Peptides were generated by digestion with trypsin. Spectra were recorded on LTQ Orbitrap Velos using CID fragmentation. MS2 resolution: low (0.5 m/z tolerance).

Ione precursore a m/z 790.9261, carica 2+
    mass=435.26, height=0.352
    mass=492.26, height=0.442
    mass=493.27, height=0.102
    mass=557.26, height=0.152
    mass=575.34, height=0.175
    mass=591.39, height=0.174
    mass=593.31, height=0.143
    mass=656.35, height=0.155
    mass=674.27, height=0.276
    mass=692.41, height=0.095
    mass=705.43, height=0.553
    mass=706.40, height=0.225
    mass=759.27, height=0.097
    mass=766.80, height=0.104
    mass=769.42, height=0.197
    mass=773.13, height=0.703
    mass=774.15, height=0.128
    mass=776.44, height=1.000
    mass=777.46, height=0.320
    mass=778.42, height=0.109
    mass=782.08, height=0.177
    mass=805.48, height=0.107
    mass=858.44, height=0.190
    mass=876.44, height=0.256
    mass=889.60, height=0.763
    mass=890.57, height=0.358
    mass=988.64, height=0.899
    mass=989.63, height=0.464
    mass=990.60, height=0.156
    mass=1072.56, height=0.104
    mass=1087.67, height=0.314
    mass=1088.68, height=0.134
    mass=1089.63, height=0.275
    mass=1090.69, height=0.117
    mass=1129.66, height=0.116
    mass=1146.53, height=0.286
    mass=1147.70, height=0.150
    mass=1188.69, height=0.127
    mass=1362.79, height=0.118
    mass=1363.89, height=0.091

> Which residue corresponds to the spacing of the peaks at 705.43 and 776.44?
The match is alanine (A): gap 71.01, residue mass 71.04.

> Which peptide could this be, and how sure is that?
1) AM(ox)SSTVVLANVGFLR	99%

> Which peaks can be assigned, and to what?
776.44 [y7], 988.64 [y9], 889.60 [y8], 705.43 [y6], 989.63 [y9 iso1], 492.26 [y4], 890.57 [y8 iso1], 435.26 [y3], 777.46 [y7 iso1], 1087.67 [y10], 1146.53 [b12], 674.27 [b7-H2O], 1089.63 [b11], 876.44 [b9], 706.40 [y6 iso1], 858.44 [b9-H2O], 782.08 [precursor-H2O++], 575.34 [b6-H2O], 591.39 [y5], 1147.70 [b12 iso1], 593.31 [b6], 1088.68 [y10 iso1], 1188.69 [y11], 1362.79 [y13], 1090.69 [b11 iso1], 1129.66 [b12-NH3], 805.48 [b8], 1072.56 [b11-NH3], 493.27 [y4 iso1], 692.41 [b7], 1363.89 [y13 iso1]

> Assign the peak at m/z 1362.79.
The ion y13 accounts for m/z 1362.79: the last 13 residues (SSTVVLANVGFLR), charge 1+.

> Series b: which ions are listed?
b6, b7, b8, b9, b11 and b12.

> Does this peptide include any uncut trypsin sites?
Missed sites: 0.